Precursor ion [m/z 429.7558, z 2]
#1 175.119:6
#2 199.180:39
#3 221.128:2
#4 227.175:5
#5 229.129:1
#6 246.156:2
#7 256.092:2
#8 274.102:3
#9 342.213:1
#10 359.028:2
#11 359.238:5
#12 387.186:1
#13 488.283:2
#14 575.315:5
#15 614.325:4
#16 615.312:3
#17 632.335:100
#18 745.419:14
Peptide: IIGDTLAR
Confidence: 0.99
Modifications: none
Elemental formula: C37H67N11O12
Calculated mass: 857.4971 Da
Precursor mass error: -0.0 ppm
Matched intensity: 97%
Cleavages seen: 6 of 7
Neutral mass: 857.497 Da
Residues the ladder does not order: D4-T5
Marked peaks:
175.12 → y1
246.16 → y2
359.24 → y3
575.32 → y5
632.34 → y6
745.42 → y7
227.18 → b2
229.13 → y2-NH3
342.21 → y3-NH3
614.33 → y6-H2O
615.31 → y6-NH3
199.18 → a2
256.09 → GDT-H2O internal
274.10 → GDT internal
387.19 → IGDT internal

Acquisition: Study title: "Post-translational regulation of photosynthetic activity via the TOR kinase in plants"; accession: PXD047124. The sample was prepared from Nicotiana benthamiana. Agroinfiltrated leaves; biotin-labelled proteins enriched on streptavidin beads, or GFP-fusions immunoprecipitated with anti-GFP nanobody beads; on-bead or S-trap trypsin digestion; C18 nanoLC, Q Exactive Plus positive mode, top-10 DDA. Sample conditions: material: leaf; treatment: vehicle (DMSO). Digest: trypsin. The spectra were recorded with HCD fragmentation.